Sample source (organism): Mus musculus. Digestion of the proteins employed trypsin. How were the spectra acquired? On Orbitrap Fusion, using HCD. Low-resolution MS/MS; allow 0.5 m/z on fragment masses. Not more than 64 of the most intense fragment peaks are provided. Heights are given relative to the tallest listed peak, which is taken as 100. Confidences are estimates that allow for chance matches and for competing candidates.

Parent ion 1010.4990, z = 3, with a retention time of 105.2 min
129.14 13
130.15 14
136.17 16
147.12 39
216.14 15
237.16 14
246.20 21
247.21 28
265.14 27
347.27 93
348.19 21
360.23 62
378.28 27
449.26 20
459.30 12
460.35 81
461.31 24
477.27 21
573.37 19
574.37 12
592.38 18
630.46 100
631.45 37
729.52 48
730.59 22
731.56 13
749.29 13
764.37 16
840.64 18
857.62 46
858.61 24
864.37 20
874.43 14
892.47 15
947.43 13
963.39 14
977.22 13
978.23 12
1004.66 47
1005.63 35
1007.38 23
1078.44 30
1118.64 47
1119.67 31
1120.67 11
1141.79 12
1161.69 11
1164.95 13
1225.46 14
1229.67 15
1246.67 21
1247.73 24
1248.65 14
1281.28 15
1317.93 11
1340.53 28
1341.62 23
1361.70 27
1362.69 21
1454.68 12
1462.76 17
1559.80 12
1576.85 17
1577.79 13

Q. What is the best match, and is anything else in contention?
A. YTIVDGDGADAFDINTDQNFQVGIITVK
Conf.: 99%
Not ruled out: none found

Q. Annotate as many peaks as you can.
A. y6 at 630.46 | y3 at 347.27 | y4 at 460.35 | b3-18 at 360.23 | y7 at 729.52 | y9 at 1004.66 | y10 at 1118.64 | y8 at 857.62 | y1 at 147.12 | y6 iso1 at 631.45 | y9 iso1 at 1005.63 | y10 iso1 at 1119.67 | b11 at 1078.44 | b13 at 1340.53 | b2-18 at 247.21 | b2 at 265.14 | b3 at 378.28 | y12 at 1361.70 | y8 iso1 at 858.61 | y4 iso1 at 461.31 | b13 iso1 at 1341.62 | b10 at 1007.38 | y7 iso1 at 730.59 | y12 iso1 at 1362.69 | y11 at 1246.67 | y2 at 246.20 | b4 at 477.27 | a4 at 449.26 | y5 at 573.37 | b5 at 592.38 | y8-17 at 840.64 | y14 at 1576.85 | y13 at 1462.76 | Y immonium at 136.17 | b7 at 764.37 | b9 at 892.47 | b12 at 1225.46 | a2 at 237.16 | y1-17 at 130.15 | b9-18 at 874.43 | y14 iso1 at 1577.79 | b18-18^2+ at 947.43 | y1-18 at 129.14 | b4-18 at 459.30 | y14-17 at 1559.80

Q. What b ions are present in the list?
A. b2, b3, b4, b5, b7, b9, b10, b11, b12 and b13.